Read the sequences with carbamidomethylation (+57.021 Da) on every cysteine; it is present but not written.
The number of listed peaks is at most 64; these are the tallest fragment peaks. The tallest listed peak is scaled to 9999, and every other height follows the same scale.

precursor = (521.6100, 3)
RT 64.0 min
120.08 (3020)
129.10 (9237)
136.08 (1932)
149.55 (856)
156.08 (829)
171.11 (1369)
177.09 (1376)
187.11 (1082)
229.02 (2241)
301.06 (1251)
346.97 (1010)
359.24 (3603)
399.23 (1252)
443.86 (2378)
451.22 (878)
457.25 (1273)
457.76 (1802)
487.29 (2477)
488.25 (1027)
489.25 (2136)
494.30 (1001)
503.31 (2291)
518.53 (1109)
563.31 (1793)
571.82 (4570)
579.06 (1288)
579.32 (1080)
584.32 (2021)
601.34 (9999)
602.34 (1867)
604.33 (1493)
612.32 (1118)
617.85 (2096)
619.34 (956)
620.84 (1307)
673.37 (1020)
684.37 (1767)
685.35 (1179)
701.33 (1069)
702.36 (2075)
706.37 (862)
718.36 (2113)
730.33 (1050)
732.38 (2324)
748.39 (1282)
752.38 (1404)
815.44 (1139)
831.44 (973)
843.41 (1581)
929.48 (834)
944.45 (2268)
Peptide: KIQM(ox)SNLMNQARL (confidence 75%); KIQMSNLM(ox)NQARL (confidence 15%)
Positional isomers that this scan does not fully resolve.
From protein: V-type proton ATPase subunit E 1 (ATP6V1E1, P36543) | Observed mass: 1561.808 Da
Labelled peaks (best match): 359.24 (y3) | 487.29 (y4) | 584.32 (y5-NH3) | 601.34 (y5) | 701.33 (b6-NH3) | 718.36 (b6) | 732.38 (y6) | 831.44 (b7)

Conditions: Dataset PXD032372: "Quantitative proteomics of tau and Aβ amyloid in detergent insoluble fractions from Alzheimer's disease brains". Sample from Homo sapiens. Protein cleavage by Lys-N. Fragmentation: HCD; instrument: Orbitrap Eclipse.